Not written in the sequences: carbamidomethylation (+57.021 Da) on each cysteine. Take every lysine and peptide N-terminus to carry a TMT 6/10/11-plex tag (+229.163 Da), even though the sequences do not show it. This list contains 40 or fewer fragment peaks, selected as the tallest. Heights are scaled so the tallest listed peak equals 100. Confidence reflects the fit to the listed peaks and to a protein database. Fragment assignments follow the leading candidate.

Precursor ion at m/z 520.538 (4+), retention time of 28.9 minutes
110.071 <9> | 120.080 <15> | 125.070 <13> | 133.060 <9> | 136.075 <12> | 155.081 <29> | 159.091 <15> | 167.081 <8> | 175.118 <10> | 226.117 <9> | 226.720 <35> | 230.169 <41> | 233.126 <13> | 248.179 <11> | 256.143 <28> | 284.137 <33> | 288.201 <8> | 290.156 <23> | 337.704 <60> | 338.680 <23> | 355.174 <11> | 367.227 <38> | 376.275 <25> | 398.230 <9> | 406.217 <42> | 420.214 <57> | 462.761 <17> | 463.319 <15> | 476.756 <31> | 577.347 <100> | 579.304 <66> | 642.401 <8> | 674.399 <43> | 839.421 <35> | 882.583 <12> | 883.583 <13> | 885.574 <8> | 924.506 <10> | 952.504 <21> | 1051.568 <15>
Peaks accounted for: H immonium (110.071) | Y immonium (136.075) | int(PG) (155.081) | W immonium (159.091) | int(APG) (226.117) | tag ion (230.169) | int(PW-CO) (256.143) | int(PW) (284.137) | b3^2 (290.156) | y5^2 (337.704) | b4^2 (338.680) | int(PWA) (355.174) | b1 (367.227) | y1 (376.275) | b5^2 (420.214) | b6^2 (476.756) | y4 (577.347) | b3 (579.304) | y5 (674.399) | b5 (839.421) | a6 (924.506) | b6 (952.504) | b7 (1051.568)
Putative peptide: HPDPYIVPWAPGGSK
Match confidence: 99%
Not ruled out: -
Formula: C93[13C]8H149N21[15N]2O24 | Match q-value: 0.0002 | Neutral mass: 2078.123 Da | Residues whose order the peaks leave open: P2-D3, P8-A10, G12-S14

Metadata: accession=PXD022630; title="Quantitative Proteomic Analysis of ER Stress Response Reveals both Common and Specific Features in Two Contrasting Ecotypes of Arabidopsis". The sample was prepared from Arabidopsis thaliana. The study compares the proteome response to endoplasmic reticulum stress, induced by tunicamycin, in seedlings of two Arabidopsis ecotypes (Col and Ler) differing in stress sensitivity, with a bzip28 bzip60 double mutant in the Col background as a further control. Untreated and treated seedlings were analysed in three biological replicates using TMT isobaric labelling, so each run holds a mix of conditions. Recorded for this sample: material: whole seedlings. The protein sample was treated with trypsin for digestion. Instrument used: Q Exactive. Fragmentation used: HCD.